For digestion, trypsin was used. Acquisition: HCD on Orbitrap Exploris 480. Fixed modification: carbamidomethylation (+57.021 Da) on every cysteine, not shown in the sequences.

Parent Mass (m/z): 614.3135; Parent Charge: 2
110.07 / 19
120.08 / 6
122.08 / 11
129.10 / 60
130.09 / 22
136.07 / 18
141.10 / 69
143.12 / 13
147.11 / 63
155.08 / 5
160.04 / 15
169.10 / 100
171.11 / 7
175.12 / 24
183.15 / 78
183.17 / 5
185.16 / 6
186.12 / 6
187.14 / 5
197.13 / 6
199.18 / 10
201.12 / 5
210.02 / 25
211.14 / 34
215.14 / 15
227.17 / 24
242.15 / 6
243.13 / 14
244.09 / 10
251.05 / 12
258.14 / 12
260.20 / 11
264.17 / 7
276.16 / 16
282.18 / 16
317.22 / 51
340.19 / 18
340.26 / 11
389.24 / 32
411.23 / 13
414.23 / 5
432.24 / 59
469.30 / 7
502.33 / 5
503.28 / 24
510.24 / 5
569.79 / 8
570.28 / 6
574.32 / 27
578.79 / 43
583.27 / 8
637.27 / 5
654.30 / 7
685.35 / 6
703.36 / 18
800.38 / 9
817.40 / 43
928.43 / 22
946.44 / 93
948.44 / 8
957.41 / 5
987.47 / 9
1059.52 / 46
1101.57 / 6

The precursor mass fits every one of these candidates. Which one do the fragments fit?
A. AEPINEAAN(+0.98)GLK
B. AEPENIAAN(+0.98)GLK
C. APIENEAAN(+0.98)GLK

Candidate C.

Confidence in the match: 99%
Interpreted peaks: 129.10 is y1-H2O | 130.09 is y1-NH3 | 141.10 is a2 | 143.12 is internal-GL-CO | 147.11 is y1 | 169.10 is b2 | 171.11 is internal-GL | 183.15 is internal-PI-CO | 211.14 is internal-PI | 215.14 is internal-IE-CO | 243.13 is internal-IE | 244.09 is internal-EN | 260.20 is y2 | 264.17 is b3-H2O | 282.18 is b3 | 317.22 is y3 | 340.19 is internal-PIE | 411.23 is b4 | 414.23 is y4-H2O | 432.24 is y4 | 503.28 is y5 | 569.79 is y11-H2O++ | 570.28 is y11-NH3++ | 574.32 is y6 | 578.79 is y11++ | 583.27 is internal-PIENE | 637.27 is b6-NH3 | 654.30 is b6 | 685.35 is y7-H2O | 703.36 is y7 | 800.38 is y8-NH3 | 817.40 is y8 | 928.43 is y9-H2O | 946.44 is y9 | 1059.52 is y10